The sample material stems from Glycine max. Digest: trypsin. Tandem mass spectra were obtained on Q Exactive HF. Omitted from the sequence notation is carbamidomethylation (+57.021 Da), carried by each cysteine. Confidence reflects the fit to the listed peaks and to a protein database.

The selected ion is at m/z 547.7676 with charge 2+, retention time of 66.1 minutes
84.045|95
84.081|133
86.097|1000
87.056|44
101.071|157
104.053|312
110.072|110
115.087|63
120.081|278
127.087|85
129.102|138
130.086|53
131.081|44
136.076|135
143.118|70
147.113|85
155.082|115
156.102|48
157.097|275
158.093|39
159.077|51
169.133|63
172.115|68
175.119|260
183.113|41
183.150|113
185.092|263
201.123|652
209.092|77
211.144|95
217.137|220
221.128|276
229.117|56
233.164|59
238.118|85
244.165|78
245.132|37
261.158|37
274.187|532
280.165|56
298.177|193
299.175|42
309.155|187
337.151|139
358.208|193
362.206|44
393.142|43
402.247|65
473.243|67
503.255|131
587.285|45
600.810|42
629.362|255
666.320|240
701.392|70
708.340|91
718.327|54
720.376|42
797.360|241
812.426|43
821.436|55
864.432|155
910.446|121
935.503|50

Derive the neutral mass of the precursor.
1093.521 Da, where the mass equals 2 times (m/z − 1.00728).

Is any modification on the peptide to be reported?
Negative.

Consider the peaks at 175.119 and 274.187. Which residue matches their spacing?
gap=99.068; residue=valine (V); residue mass=99.068

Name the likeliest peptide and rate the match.
SPLMYGGDVR (near certain, 99%)

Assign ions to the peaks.
86.097 [imm. L/I] | 274.187 [y2] | 104.053 [imm. M] | 157.097 [a2] | 185.092 [b2] | 175.119 [y1] | 797.360 [y7] | 666.320 [y6] | 217.137 [internal LM-CO] | 298.177 [b3] | 136.076 [imm. Y] | 503.255 [y5] | 910.446 [y8] | 183.150 [internal PL-CO] | 211.144 [internal PL] | 280.165 [b3-H2O] | 393.142 [internal YGGD] | 158.093 [y1-NH3] | 245.132 [internal LM]

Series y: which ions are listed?
y1, y2, y5, y6, y7 and y8.